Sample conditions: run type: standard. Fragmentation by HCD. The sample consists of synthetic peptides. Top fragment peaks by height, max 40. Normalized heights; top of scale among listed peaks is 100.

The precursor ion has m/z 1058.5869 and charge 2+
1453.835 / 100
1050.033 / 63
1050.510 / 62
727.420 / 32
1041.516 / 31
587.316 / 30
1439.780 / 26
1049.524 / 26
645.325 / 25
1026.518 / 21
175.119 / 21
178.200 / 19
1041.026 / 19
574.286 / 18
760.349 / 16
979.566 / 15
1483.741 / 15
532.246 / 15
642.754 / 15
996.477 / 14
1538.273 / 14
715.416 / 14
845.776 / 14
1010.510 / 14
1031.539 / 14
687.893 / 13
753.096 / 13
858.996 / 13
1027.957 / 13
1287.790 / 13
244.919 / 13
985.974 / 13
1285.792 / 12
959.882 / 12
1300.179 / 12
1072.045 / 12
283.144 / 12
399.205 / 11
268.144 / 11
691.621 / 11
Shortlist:
- YEIASVPVSLQTLKPVTDR, 0.60
Peak labels:
y(1): 175.119
y(5): 587.316
b(6)-H2O: 645.325
y(6): 715.416
y(13)^2+: 727.420
y(13): 1453.835